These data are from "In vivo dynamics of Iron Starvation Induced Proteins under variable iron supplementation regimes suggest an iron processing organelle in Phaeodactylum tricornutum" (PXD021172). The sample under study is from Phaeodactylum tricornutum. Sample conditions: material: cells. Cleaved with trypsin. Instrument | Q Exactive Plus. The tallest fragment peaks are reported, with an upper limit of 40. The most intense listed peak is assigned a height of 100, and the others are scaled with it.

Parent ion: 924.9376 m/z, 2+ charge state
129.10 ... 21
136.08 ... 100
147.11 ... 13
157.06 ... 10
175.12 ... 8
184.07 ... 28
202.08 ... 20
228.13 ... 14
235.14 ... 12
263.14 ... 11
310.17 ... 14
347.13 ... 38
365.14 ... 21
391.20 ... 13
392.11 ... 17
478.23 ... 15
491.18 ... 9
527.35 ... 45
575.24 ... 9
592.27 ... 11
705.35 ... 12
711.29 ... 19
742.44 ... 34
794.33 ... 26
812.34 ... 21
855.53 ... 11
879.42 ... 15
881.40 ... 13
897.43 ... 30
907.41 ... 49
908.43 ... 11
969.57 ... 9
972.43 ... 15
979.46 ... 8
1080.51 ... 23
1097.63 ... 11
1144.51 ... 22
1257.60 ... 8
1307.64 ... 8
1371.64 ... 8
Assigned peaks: 147.11 y1 +K, 310.17 y2 +Y, 972.43 y8, 1144.51 y10 +TA, 1257.60 y11 +I, 1371.64 y12 +N, 202.08 b2 +(cam)-GS, 365.14 b3 +Y, 478.23 b4 +L, 592.27 b5 +N, 705.35 b6 +I, 129.10 y1-18, 908.43 y8-64, 1080.51 y10-64, 1307.64 y12-64, 184.07 b2-18, 347.13 b3-18, 575.24 b5-17, 228.13 LN internal, 235.14 VY-28 internal, 263.14 VY internal, 391.20 YLN internal, 136.08 immonium Y
Peptide: (cam)-GSYLNITAGTM(ox)EEVYK 65%
Measured neutral mass: 1847.861 Da